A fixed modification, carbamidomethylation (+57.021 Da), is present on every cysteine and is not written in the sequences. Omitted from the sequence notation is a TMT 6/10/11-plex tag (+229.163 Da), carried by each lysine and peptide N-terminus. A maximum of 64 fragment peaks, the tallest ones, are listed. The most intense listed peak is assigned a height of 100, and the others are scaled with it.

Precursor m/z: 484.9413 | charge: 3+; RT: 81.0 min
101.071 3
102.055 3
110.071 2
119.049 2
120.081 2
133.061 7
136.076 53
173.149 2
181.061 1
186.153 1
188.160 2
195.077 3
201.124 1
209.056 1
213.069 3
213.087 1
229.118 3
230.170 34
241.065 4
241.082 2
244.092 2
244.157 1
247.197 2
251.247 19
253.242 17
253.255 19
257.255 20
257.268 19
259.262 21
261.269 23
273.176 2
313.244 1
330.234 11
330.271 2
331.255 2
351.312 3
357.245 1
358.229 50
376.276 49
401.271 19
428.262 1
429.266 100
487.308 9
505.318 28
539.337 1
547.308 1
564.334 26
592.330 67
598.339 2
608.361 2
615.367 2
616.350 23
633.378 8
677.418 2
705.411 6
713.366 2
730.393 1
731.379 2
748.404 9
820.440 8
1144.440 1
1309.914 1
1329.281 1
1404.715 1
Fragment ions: 376.276 y1 +K, 505.318 y2 +E, 633.378 y3 +Q, 748.404 y4 +D, 358.229 b1 +Q, 429.266 b2 +A, 592.330 b3 +Y, 705.411 b4 +I, 820.440 b5 +D, 487.308 y2-H2O, 244.157 y2-H2O 2+, 615.367 y3-H2O, 616.350 y3-NH3, 730.393 y4-H2O, 731.379 y4-NH3, 330.234 a1, 401.271 a2, 564.334 a3, 677.418 a4, 201.124 int(ID-CO), 229.118 int(ID), 244.092 int(DQ), 101.071 imm(Q), 102.055 imm(E), 136.076 imm(Y), 230.170 cleaved tag
Candidates:
* QAYIDQEK (very high)
Mods: only the fixed ones; Calculated monoisotopic mass: 1451.8026 Da; Matched intensity: 72%; Bond coverage: 7 of 7; Protein's organism: Mytilus galloprovincialis; Precursor neutral mass: 1451.802 Da

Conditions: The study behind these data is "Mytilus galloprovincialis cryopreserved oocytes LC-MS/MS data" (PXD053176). The biological material was derived from Mytilus galloprovincialis. The sample: material: oocytes; multiplexed conditions: seawater control, DMSO 1.5 M, ethylene glycol 1.5 M, each cryoprotectant with flash freezing or monitored slow freezing; fraction: 3. The peptides result from digestion with trypsin. Acquisition was done on LTQ Orbitrap Elite.